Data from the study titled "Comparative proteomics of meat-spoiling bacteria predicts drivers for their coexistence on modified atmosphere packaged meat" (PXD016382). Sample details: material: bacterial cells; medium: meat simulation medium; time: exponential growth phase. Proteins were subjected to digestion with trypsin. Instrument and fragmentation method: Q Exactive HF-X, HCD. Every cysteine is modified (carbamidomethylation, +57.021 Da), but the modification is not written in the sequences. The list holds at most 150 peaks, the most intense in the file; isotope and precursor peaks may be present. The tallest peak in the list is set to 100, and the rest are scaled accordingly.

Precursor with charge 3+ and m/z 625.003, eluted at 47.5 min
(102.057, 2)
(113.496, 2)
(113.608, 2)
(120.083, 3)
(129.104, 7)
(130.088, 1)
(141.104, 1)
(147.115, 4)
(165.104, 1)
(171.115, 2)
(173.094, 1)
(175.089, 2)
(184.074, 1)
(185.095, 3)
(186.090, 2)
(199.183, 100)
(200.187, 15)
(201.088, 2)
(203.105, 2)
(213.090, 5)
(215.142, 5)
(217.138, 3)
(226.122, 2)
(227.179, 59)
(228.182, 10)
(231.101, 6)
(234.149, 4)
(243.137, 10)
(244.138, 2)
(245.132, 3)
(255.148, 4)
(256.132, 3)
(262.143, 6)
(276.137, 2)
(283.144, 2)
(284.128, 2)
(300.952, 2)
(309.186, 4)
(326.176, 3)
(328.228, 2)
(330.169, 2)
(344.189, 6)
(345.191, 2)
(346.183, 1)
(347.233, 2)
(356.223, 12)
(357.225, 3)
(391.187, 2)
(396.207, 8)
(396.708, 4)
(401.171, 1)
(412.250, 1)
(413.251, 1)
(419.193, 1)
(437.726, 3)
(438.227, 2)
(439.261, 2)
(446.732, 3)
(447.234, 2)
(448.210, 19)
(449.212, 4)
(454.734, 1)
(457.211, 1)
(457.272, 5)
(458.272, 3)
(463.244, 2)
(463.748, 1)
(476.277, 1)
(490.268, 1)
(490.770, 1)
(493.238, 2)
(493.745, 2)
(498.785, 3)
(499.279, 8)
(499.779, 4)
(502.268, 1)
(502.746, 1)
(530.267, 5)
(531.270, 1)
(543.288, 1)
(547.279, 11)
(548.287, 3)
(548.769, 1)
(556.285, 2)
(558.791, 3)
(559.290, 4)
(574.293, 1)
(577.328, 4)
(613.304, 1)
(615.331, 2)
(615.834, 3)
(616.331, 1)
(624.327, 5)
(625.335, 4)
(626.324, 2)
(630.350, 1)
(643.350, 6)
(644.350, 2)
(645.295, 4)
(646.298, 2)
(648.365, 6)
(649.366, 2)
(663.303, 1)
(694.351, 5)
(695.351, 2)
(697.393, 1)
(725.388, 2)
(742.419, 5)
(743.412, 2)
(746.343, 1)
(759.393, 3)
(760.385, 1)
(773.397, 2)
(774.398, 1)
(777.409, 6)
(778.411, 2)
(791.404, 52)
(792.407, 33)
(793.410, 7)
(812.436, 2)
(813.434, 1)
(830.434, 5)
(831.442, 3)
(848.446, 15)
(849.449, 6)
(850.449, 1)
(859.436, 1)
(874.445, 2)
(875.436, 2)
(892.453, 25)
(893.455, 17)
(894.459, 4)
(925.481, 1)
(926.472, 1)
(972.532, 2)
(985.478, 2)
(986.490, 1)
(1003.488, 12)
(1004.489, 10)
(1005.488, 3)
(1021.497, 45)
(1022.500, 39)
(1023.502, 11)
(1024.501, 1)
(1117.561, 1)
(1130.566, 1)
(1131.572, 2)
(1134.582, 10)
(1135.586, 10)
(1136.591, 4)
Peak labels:
* 147.115 = y1
* 234.149 = y2
* 347.233 = y3
* 476.277 = y4
* 577.328 = y5
* 648.365 = y6
* 777.409 = y7
* 848.446 = y8
* 1131.572 = y11
* 186.090 = b2
* 530.267 = b5
* 643.350 = b6
* 742.419 = b7
* 926.472 = b9
* 129.104 = y1-H2O
* 130.088 = y1-NH3
* 630.350 = y6-H2O
* 759.393 = y7-H2O
* 760.385 = y7-NH3
* 830.434 = y8-H2O
* 725.388 = b7-NH3
* 454.734 = b9-H2O^2+
* 502.268 = a5
* 102.057 = imm E
* 531.270 = b5 13C
* 644.350 = b6 13C
* 649.366 = y6 13C
* 778.411 = y7 13C
* 831.442 = y8-H2O 13C
* 849.449 = y8 13C
* 850.449 = y8 13C2
Shortlist:
* ANKTDLVN(-17.03)SVAEATELSK, 70%
* none of these, 30%